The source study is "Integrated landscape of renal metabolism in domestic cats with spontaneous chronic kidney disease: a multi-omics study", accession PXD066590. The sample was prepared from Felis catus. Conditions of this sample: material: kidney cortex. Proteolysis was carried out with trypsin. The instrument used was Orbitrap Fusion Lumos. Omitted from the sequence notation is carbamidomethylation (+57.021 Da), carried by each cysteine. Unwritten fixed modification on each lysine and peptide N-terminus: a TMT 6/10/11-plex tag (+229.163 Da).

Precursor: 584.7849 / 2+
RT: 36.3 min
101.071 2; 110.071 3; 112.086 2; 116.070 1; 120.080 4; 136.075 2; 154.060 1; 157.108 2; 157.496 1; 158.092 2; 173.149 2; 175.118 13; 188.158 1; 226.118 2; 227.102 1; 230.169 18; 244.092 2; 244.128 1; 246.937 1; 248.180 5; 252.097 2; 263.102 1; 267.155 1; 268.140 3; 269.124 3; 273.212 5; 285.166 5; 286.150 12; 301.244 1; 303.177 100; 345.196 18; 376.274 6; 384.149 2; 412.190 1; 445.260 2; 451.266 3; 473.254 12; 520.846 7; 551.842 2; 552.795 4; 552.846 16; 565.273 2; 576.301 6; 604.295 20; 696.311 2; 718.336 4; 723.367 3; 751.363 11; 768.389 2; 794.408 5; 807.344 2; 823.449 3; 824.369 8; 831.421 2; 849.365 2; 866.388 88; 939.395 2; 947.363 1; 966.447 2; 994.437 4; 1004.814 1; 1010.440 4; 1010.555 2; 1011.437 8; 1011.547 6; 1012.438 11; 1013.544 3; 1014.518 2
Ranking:
* DQMFDQR - 99%
Chemical formula: C46[13C]4H78N13[15N]O16S; Matched intensity: 71%; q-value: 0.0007; Protein: peptidylprolyl isomerase (FKBP4, A0ABI7Z705); Location: 180-186; Organism: Felis catus; Observed mass: 1167.555 Da
Fragment annotation: y1 +R = 175.118; y2 +Q = 303.177; y4 +FD = 565.273; y5 +M = 696.311; y6 +Q = 824.369; b1 +D = 345.196; b2 +Q = 473.254; b3 +M = 604.295; b4 +F = 751.363; b5 +D = 866.388; y1-H2O = 157.108; y1-NH3 = 158.092; y2-H2O = 285.166; y2-NH3 = 286.150; y6-NH3 = 807.344; b5-NH3 = 849.365; a2 = 445.260; a3 = 576.301; a4 = 723.367; int DQ = 244.092; int FD = 263.102; imm. Q = 101.071; imm. R-NH3 = 112.086; imm. F = 120.080; whole tag = 230.169